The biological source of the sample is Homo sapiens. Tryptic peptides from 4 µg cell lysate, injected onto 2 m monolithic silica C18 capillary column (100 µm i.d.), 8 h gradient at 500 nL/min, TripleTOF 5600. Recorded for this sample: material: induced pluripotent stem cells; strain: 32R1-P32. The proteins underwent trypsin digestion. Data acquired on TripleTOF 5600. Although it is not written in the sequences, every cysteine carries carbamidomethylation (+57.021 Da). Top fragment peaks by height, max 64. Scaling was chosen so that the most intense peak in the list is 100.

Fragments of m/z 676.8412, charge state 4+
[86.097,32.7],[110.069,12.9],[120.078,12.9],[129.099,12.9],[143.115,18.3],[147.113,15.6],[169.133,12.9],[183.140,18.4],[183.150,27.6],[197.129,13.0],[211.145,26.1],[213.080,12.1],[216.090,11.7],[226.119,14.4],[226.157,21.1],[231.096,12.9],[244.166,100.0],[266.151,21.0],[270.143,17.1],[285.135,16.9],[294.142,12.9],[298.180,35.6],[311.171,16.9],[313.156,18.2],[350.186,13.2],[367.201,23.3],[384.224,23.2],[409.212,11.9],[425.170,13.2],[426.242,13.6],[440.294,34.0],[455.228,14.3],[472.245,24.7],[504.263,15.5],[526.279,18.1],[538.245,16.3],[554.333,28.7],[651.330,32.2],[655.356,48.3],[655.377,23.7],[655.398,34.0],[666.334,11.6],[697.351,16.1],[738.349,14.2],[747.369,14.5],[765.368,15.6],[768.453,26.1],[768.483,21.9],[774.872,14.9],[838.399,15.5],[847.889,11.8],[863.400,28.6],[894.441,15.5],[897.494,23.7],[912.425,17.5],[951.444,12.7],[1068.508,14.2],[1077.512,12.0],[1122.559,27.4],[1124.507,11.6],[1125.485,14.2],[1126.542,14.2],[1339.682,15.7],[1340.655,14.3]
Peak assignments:
imm L/I	86.097
imm H	110.069
imm F	120.078
y1	147.113
b3-H2O	226.119
y2-H2O	226.157
y2	244.166
int PPA	266.151
int PAT	270.143
int NPV	311.171
int PPAT	367.201
y4	440.294
y5	554.333
int PPATHF	651.330
y6	655.377
b8-H2O	697.351
y7	768.453
y8	897.494
b22-NH3^2+	1124.507
y12	1339.682
First choice: GSVPLSSSPPATHFPDETEITNPVPK - probable
PTMs: none
Elemental formula: C120H186N30O41
Error: -1.3 ppm
Bonds covered: 8 of 25
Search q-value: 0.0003
Measured neutral mass: 2703.336 Da
Residues whose order the peaks leave open: G1-F14, P15-T18, P23-V24